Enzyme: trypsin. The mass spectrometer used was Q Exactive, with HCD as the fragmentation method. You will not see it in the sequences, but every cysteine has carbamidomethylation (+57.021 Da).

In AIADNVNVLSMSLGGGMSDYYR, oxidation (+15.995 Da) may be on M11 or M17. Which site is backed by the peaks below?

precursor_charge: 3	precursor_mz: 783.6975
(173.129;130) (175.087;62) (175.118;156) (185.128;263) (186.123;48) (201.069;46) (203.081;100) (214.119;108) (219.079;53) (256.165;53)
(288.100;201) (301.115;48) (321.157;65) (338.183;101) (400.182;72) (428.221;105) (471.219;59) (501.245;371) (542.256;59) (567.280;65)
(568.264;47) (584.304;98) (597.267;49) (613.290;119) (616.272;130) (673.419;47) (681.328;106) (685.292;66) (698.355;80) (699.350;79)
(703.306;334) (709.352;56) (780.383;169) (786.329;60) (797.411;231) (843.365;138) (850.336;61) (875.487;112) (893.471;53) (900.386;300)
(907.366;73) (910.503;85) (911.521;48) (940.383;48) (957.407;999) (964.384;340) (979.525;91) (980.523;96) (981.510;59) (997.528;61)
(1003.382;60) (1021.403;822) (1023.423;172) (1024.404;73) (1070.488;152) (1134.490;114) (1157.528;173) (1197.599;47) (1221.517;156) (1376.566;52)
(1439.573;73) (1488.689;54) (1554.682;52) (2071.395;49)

With the modification at M17, the peptide reads AIADNVNVLSMSLGGGM[Oxidation]SDYYR. Take y8 at 964.384, y9 at 1021.403 and y11 at 1221.517: this evidence fits M17 and not M11.

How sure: confident, 99%
Explained peaks: 175.118 [y1], 185.128 [b2], 186.123 [int. NV-CO], 201.069 [int. SM-H2O], 214.119 [int. NV], 219.079 [int. SM], 256.165 [b3], 301.115 [int. ADN], 321.157 [y2-NH3], 338.183 [y2], 400.182 [int. ADNV], 501.245 [y3], 567.280 [b6-NH3], 584.304 [b6], 616.272 [y4], 681.328 [b7-NH3], 685.292 [y5-H2O], 698.355 [b7], 703.306 [y5], 780.383 [b8-NH3], 797.411 [b8], 843.365 [y7-CH4SO], 850.336 [y6], 893.471 [b9-NH3], 900.386 [y8-CH4SO], 907.366 [y7], 910.503 [b9], 957.407 [y9-CH4SO], 964.384 [y8], 979.525 [b10-H2O], 980.523 [b10-H2O M+1], 997.528 [b10], 1003.382 [y9-H2O], 1021.403 [y9], 1070.488 [y10-CH4SO], 1134.490 [y10], 1157.528 [y11-CH4SO], 1197.599 [b12-H2O], 1221.517 [y11], 1439.573 [y13]